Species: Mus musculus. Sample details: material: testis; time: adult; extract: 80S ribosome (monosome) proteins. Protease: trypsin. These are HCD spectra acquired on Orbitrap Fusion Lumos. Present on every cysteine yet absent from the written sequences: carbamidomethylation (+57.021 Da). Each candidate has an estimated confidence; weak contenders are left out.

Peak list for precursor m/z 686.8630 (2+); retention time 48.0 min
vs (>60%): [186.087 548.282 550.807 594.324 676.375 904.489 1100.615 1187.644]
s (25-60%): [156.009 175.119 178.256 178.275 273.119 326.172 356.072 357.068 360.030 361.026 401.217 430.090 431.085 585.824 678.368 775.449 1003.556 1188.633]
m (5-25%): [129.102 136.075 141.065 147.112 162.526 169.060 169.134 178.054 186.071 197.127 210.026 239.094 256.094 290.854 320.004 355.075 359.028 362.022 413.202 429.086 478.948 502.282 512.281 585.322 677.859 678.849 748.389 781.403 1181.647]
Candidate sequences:
#1 GQSPVEVKFPER (firm)
Modifications: none; Formula: C61H97N17O19; Mass error: -2.3 ppm; Matched intensity: 57%; Backbone bonds with an ion: 9 of 11; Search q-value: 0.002; Protein: Dipeptidase 3 (Dpep3, Q9DA79); Measured neutral mass: 1371.711 Da; Stretches of unproven order: G1-Q2, P10-E11
Assignments: 175.12 y1 | 401.22 y3 | 548.28 y4 | 676.38 y5 | 775.45 y6 | 904.49 y7 | 1003.56 y8 | 502.28 y8++ | 1100.62 y9 | 550.81 y9++ | 1187.64 y10 | 594.32 y10++ | 186.09 b2 | 273.12 b3 | 585.32 y10-H2O++ | 169.06 b2-NH3 | 256.09 b3-NH3 | 677.86 precursor-H2O++ | 169.13 int(PV-CO) | 197.13 int(PV) | 326.17 int(PVE) | 413.20 int(SPVE)